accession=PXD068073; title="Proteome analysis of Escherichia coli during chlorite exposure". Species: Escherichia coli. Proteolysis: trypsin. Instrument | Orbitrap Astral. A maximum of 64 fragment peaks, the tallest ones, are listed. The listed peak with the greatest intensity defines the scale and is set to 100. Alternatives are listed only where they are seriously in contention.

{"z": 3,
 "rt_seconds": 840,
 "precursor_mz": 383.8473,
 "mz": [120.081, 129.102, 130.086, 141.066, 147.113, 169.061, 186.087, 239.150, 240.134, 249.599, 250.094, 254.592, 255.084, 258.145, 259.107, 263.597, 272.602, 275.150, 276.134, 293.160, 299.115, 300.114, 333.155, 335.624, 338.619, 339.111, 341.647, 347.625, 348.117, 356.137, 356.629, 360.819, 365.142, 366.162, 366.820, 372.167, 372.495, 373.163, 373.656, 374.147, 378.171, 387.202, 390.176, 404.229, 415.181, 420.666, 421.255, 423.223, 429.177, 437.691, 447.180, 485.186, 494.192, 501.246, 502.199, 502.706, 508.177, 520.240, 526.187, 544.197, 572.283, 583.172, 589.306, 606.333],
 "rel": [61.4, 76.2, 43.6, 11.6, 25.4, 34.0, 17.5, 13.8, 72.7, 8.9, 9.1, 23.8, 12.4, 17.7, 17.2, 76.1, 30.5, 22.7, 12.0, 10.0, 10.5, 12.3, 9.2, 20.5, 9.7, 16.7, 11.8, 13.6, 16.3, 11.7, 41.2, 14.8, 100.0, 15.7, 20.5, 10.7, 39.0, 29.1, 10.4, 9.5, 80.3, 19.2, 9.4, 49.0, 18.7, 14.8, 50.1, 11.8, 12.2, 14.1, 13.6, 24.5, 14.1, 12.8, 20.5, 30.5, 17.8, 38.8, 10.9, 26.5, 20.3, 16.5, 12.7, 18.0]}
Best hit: KQFNANFEK with an aluminium ion in place of three protons (+23.958 Da) (unlocalised)
Posterior probability: 0.90
Protein: Periplasmic chaperone Spy (spy, Q8XDZ4) | Residues: 136-144 | Taxon: Escherichia coli | Neutral mass: 1148.520 Da
Peak assignments:
ion	m/z
b2-H2O^2	120.081
y1-H2O	129.102
y1-NH3	130.086
y1	147.113
int. NA	186.087
b2-H2O	239.150
b2-NH3	240.134
y4-NH3^2	272.602
int. QF	276.134
y2	300.114
int. FNA	333.155
y6-NH3^2	365.142
y6^2	373.656
p-NH3^3	378.171
b3-NH3	387.202
int. QFN	390.176
b3	404.229
y3-H2O	429.177
y3	447.180
b4-NH3	501.246
y8-NH3^2	502.706
y4-NH3	544.197
b5-NH3	572.283
b5	589.306